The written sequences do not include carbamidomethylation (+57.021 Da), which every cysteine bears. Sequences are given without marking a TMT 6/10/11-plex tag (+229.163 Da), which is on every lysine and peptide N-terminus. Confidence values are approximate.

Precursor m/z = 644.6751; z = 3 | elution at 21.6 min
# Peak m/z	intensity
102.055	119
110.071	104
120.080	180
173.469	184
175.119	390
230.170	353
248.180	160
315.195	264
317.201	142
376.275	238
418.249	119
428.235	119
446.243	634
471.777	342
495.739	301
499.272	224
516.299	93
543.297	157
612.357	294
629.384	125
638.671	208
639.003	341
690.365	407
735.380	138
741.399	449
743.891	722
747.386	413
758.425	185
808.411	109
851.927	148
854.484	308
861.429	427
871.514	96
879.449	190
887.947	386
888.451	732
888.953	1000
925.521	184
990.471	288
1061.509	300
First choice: SEPFGNEALELANRR
Conf.: 99%
Could also be: n/a
Elemental formula: C80[13C]4H135N24[15N]O27
Calculated mass: 1931.0064 Da
Precursor error: -1.5 ppm
Cleavages seen: 12 of 14
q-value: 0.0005
Source protein: Probable endonuclease LCL3 (CTHT_0013430, G0S1F7)
Location: 528-542
Organism: Chaetomium thermophilum
Observed mass: 1931.003 Da
Explained peaks: y13++ (743.891); b2+ (446.243); y6-NH3+ (741.399); b6+ (861.429); b5+ (747.386); b4+ (690.365); y1+ (175.119); tag ion (230.170); y8++ (471.777); precursor-NH3+++ (639.003); y7-NH3+ (854.484); b8+ (1061.509); y5-NH3+ (612.357); b7+ (990.471); y5++ (315.195); y4-NH3+ (499.272); precursor-H2O+++ (638.671); b14++ (879.449); y6+ (758.425); y8-NH3+ (925.521); F immonium (120.080); b3+ (543.297); b1+ (317.201); y13-NH3++ (735.380); y5+ (629.384); E immonium (102.055); a2+ (418.249); b2-H2O+ (428.235); y14++ (808.411); y7+ (871.514); y4+ (516.299)

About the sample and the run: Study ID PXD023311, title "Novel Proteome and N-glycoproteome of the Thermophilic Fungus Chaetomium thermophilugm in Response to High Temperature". The specimen is from Thermochaetoides thermophila. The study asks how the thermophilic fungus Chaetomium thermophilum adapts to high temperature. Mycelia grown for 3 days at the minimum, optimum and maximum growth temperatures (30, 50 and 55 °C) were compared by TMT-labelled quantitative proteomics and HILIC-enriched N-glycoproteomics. Conditions of this sample: strain: CGMCC 3.17990; material: mycelium; medium: CCM medium; time: 3 days growth; temperature: 30, 50 and 55 °C mixed in one TMT set; fraction: 16. The digest was prepared with trypsin. Acquired on Q Exactive Plus with HCD.